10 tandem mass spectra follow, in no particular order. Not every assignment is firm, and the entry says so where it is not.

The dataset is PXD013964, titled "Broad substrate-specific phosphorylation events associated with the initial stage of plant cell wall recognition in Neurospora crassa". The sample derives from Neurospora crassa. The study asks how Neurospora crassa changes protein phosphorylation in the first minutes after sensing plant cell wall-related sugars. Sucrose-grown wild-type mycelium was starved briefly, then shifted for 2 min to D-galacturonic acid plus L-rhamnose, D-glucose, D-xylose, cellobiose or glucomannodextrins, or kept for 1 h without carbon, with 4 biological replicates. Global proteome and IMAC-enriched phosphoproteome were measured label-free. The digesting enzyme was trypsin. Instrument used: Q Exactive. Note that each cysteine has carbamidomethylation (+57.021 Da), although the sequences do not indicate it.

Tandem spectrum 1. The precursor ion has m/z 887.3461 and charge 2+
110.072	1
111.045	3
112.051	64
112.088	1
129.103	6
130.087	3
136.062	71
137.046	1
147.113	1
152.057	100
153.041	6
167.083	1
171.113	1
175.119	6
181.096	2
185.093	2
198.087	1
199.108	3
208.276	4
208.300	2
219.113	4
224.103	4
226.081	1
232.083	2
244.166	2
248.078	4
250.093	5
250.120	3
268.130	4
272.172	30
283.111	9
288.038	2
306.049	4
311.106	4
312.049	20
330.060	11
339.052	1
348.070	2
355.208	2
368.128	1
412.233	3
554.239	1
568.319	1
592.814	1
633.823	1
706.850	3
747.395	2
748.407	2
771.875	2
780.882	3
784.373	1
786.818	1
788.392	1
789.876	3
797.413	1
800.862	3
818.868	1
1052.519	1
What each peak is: imm(R-NH3) = 112.088 | y1+ = 175.119 | y2+ = 272.172 | a2+ = 283.111 | b2+ = 311.106 | y3-H3PO4+ = 355.208 | b3+ = 368.128 | y4+ = 554.239
Best candidate: M[Oxidation]YGT[Phospho]GTGAQTGVTT[Phospho]PR 55%; M[Oxidation]YGTGT[Phospho]GAQTGVTT[Phospho]PR 20%; M[Oxidation]YGTGTGAQT[Phospho]GVTT[Phospho]PR 5%; another sequence or form 20%
The peaks do not settle the modification site.
Protein: Fatty acid synthase subunit beta (cel-2, V5IMJ4)

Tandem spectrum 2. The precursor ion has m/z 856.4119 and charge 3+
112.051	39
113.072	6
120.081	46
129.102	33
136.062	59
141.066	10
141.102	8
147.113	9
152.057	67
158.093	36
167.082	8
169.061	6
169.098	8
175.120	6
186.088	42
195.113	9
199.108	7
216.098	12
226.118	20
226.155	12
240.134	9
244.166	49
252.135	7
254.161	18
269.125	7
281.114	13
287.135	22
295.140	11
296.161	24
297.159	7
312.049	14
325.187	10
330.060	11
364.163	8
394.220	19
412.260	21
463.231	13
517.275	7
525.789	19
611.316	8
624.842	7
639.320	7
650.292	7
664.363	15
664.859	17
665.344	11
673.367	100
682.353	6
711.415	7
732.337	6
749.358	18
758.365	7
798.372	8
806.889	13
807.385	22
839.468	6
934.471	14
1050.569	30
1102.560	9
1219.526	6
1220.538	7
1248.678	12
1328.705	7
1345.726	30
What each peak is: y1-H2O+ = 129.102 | internal AP-CO = 141.102 | y1+ = 147.113 | a2+ = 158.093 | b2-NH3+ = 169.061 | internal AP = 169.098 | b2+ = 186.088 | internal PP = 195.113 | internal PT = 199.108 | internal TN = 216.098 | internal PQ = 226.118 | y2-H2O+ = 226.155 | internal AAP = 240.134 | y2+ = 244.166 | b3-H2O+ = 269.125 | b3+ = 287.135 | internal PPT = 296.161 | internal PQV = 325.187 | y4+ = 412.260 | y10-NH3++ = 517.275 | y10++ = 525.789 | internal PQVTNA = 611.316 | y12++ = 624.842 | internal PNQGNK = 639.320 | y13-H2O++ = 664.363 | y13-NH3++ = 664.859 | y13++ = 673.367 | y7+ = 711.415 | y8+ = 839.468 | y10+ = 1050.569 | y12+ = 1248.678 | y13-NH3+ = 1328.705 | y13+ = 1345.726
Best candidate: NATSS[Phospho]PQVTNAAPPTPNQGNKPAPK 70%; NATS[Phospho]SPQVTNAAPPTPNQGNKPAPK 15%; NATSSPQVT[Phospho]NAAPPTPNQGNKPAPK 5%
The peaks do not settle the modification site.
Protein: SOM1 protein (NCU05791, V5IKI4)

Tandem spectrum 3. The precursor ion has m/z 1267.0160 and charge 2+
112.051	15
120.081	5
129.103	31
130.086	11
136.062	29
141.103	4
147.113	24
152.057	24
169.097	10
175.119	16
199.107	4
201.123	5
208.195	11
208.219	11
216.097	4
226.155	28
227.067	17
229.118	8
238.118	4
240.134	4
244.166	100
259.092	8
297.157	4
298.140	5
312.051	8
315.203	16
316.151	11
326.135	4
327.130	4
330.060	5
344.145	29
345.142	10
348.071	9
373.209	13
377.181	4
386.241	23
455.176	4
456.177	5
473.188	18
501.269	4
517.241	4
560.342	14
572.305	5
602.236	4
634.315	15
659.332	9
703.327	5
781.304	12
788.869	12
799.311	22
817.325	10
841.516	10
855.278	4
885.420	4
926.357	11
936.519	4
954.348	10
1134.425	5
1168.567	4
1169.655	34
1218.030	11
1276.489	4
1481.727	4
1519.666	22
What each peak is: y1-H2O+ = 129.103 | y1-NH3+ = 130.086 | y1+ = 147.113 | y2-H2O+ = 226.155 | internal AAP = 240.134 | y2+ = 244.166 | internal EVS-H2O = 298.140 | y3+ = 315.203 | internal EVS = 316.151 | internal DVE-H2O = 326.135 | internal ENT-H2O = 327.130 | internal DVE = 344.145 | internal ENT = 345.142 | y4+ = 386.241 | internal DVEE = 473.188 | y5+ = 501.269 | y6+ = 572.305 | y7+ = 659.332 | b7+ = 855.278 | a8+ = 926.357 | b8+ = 954.348 | prec-H3PO4++ = 1218.030 | y15-H3PO4+ = 1481.727
Best candidate: S[Phospho]DVEENTVPAS[Phospho]EEVEVSADAAPK 45%; SDVEENT[Phospho]VPAS[Phospho]EEVEVSADAAPK 15%; S[Phospho]DVEENTVPASEEVEVS[Phospho]ADAAPK 15%; SDVEENT[Phospho]VPASEEVEVS[Phospho]ADAAPK 10%
The peaks do not settle the modification site.
Protein: 40S ribosomal protein S12 (NCU06432, Q7RV74)

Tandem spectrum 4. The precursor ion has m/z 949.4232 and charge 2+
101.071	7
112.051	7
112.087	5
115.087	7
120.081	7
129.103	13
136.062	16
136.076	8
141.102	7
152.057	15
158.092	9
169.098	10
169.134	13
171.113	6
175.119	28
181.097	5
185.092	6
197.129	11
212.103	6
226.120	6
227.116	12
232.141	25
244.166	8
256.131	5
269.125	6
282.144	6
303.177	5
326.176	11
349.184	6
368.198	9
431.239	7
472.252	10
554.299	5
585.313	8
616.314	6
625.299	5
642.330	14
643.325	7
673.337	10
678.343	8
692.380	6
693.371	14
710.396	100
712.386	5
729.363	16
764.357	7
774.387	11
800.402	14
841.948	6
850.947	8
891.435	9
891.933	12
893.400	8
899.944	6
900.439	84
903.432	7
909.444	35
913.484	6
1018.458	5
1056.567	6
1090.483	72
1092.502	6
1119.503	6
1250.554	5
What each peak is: imm(R-NH3) = 112.087 | imm(Y) = 136.076 | y1-NH3+ = 158.092 | internal LG = 171.113 | y1+ = 175.119 | b2-NH3+ = 227.116 | y2+ = 232.141 | b4+ = 472.252 | y7-NH3+ = 693.371 | y7+ = 710.396 | b6+ = 764.357 | b7+ = 893.400 | prec-H3PO4++ = 900.439 | b10-H3PO4+ = 1090.483
Best candidate: SRVEYEEGGT[Phospho]PPLGNGR 90%
Bonds covered: 6 of 16
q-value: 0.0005
Protein: Uncharacterized protein (NCU00420, U9WH02)

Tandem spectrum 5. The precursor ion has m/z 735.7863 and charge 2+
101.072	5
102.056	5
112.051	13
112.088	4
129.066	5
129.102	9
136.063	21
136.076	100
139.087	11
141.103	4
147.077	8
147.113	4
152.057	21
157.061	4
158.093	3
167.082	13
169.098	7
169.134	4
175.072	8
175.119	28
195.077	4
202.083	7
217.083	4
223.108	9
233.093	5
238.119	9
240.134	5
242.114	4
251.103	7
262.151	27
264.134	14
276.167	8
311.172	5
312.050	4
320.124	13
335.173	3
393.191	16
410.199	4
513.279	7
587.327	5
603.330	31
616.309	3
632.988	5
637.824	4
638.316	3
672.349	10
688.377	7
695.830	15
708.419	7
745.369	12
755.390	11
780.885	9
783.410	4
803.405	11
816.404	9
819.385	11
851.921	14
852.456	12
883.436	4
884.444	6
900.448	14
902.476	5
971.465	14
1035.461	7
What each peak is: imm(E) = 102.056 | imm(R-NH3) = 112.088 | imm(Y) = 136.076 | a2+ = 147.077 | b2-H2O+ = 157.061 | y1-NH3+ = 158.093 | b2+ = 175.072 | y1+ = 175.119 | internal SE = 217.083 | internal SY-CO = 223.108 | internal SY-H2O = 233.093 | internal SY = 251.103 | y2+ = 262.151 | b3-H2O+ = 320.124 | y3+ = 393.191 | y7-H3PO4++ = 410.199 | y5+ = 603.330 | y6-H3PO4+ = 672.349 | y7-H3PO4+ = 819.385 | y9-H3PO4+ = 1035.461
Best candidate: SSYSEM[Oxidation]S[Phospho]PLMSR 99%
Bonds covered: 5 of 11
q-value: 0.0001
Protein: Nitrogen metabolite repression protein nmr (nmr, P23762)

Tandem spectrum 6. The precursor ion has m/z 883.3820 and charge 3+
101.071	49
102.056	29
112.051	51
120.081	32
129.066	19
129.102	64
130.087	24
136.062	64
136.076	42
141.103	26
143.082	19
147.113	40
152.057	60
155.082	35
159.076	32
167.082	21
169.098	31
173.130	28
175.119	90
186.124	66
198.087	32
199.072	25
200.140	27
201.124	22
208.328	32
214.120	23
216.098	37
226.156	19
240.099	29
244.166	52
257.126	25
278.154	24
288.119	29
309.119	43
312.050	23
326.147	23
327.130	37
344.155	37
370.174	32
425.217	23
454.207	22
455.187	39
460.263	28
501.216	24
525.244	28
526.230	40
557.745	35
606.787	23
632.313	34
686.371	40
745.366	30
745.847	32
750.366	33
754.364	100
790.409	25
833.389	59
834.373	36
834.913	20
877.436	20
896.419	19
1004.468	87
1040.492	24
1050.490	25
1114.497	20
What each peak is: a1+ = 101.071 | imm(E) = 102.056 | y1+ = 175.119 | b2-H2O+ = 198.087 | b2-NH3+ = 199.072 | b2+ = 216.098 | b3-H2O+ = 326.147 | b3-NH3+ = 327.130 | b3+ = 344.155 | internal PGSGA = 370.174 | internal QQAP = 425.217 | b4-H2O+ = 454.207 | b4-NH3+ = 455.187 | y3+ = 460.263 | internal PGSGAM = 501.216 | b5-H2O+ = 525.244 | b5-NH3+ = 526.230 | y11-H3PO4++ = 606.787 | y5+ = 632.313 | y14-H3PO4++ = 754.364 | y20-H3PO4++ = 1004.468
Best candidate: QSQQAPGSGAMPPTPIGS[Phospho]EDGDRER 70%; QSQQAPGSGAMPPT[Phospho]PIGSEDGDRER 20%
The peaks do not settle the modification site.
Protein: Uncharacterized protein (NCU09483, V5IPT6)

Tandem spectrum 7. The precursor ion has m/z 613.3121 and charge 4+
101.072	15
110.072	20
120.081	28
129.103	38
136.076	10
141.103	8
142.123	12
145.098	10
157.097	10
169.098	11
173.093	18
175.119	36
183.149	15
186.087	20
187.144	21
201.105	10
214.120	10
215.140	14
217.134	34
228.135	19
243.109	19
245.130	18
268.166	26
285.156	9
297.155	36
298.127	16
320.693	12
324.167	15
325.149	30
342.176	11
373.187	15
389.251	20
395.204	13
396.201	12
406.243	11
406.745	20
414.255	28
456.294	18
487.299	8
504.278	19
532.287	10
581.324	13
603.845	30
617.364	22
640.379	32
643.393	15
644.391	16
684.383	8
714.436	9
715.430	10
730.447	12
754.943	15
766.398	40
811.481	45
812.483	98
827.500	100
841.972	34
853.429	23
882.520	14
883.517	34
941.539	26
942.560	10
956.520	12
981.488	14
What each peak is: imm(Y) = 136.076 | y1+ = 175.119 | a2+ = 187.144 | b2+ = 215.140 | y6++ = 320.693 | y4+ = 456.294 | y6+ = 640.379 | y14++ = 754.943 | y16++ = 841.972
Best candidate: LTGTS[Phospho]PMSSPIRPGYGKPSPLAR 70%; LTGT[Phospho]SPMSSPIRPGYGKPSPLAR 15%; another sequence or form 15%
The peaks do not settle the modification site.
Protein: Glucan synthesis regulatory protein (cot-2, P38678)

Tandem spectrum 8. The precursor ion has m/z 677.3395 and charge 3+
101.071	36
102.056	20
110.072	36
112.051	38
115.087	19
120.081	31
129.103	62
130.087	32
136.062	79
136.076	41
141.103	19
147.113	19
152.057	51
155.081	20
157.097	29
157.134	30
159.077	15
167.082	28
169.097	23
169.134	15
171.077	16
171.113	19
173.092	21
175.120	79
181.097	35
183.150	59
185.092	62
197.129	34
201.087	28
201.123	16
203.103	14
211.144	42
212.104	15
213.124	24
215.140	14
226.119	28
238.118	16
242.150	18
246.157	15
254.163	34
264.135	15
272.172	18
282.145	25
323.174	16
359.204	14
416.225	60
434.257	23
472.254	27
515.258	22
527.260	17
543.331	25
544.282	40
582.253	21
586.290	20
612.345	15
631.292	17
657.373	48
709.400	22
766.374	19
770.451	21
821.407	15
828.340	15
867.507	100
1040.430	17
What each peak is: imm(Q) = 101.071 | a2+ = 169.134 | y1+ = 175.120 | b2+ = 197.129 | y5-NH3++ = 264.135 | y3+ = 359.204 | y4+ = 416.225 | y8++ = 434.257 | y5-NH3+ = 527.260 | y5+ = 544.282 | y6+ = 657.373 | b9-H3PO4+ = 766.374 | y7+ = 770.451 | y8+ = 867.507
Best candidate: VPS[Phospho]PSGASTPTTPLLQGPSR 30%; VPSPSGAST[Phospho]PTTPLLQGPSR 25%; VPSPSGAS[Phospho]TPTTPLLQGPSR 20%; VPSPS[Phospho]GASTPTTPLLQGPSR 10%; another sequence or form 15%
The peaks do not settle the modification site.

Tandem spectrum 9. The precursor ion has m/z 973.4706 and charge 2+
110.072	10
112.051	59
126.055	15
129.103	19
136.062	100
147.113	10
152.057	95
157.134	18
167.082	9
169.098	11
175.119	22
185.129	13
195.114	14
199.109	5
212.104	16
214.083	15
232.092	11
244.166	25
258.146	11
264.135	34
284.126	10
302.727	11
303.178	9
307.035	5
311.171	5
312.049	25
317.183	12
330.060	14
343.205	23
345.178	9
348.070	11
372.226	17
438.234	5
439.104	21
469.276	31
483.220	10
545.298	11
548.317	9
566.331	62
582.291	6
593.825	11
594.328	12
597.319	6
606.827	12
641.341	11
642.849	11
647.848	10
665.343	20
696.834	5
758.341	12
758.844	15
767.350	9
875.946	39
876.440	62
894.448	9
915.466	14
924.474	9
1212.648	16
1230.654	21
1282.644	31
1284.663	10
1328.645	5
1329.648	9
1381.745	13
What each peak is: y1-H2O+ = 129.103 | y1+ = 147.113 | b3-H2O+ = 214.083 | b3+ = 232.092 | y3-NH3+ = 258.146 | a4+ = 317.183 | b4+ = 345.178 | y4+ = 372.226 | y5+ = 469.276 | y6+ = 566.331 | prec-H3PO4++ = 924.474 | y13-H3PO4+ = 1230.654 | b14-H3PO4+ = 1282.644 | y13+ = 1328.645 | y13+ 13C = 1329.648
Best candidate: SSGLSSVPASRPSS[Phospho]PPPGAK 70%; SSGLSSVPAS[Phospho]RPSSPPPGAK 10%; SSGLSSVPASRPS[Phospho]SPPPGAK 10%
The peaks do not settle the modification site.
Protein: Nitrogen catabolic enzyme regulatory protein (nit-2, P19212)

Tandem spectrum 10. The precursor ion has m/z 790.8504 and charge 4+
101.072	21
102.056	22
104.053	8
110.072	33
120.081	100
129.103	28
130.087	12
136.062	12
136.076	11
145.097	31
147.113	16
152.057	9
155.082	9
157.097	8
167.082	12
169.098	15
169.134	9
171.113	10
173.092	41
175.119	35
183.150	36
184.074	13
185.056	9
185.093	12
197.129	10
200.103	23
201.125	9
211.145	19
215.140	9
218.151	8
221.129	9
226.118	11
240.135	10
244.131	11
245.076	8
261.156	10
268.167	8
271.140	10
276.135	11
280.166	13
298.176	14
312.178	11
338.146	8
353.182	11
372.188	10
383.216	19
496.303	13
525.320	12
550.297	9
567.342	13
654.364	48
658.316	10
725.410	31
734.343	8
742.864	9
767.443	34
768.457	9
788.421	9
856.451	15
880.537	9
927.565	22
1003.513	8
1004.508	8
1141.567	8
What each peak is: imm(Q) = 101.072 | imm(M) = 104.053 | imm(H) = 110.072 | imm(F) = 120.081 | a2+ = 145.097 | b2-H2O+ = 155.082 | internal PS-CO = 157.097 | internal PS-H2O = 167.082 | b2+ = 173.092 | y1+ = 175.119 | internal PI-CO = 183.150 | internal PS = 185.093 | internal AQ = 200.103 | internal IS = 201.125 | internal PI = 211.145 | b3-H2O+ = 226.118 | b3+ = 244.131 | internal AAQ = 271.140 | internal QF = 276.135 | internal PIS-H2O = 280.166 | internal PIS = 298.176 | y2+ = 312.178 | b4+ = 372.188 | y3+ = 383.216 | y4+ = 496.303 | y5+ = 567.342 | y6+ = 654.364 | y7+ = 725.410 | y8+ = 856.451 | y9+ = 1003.513 | y9+ 13C = 1004.508
Best candidate: TAAQFSVS[Phospho]PSTFQS[Phospho]PISSSSFMASALAHR 30%; TAAQFS[Phospho]VSPSTFQS[Phospho]PISSSSFMASALAHR 5%; TAAQFSVS[Phospho]PS[Phospho]TFQSPISSSSFMASALAHR 5%; another sequence or form 60%
The peaks do not settle the modification site.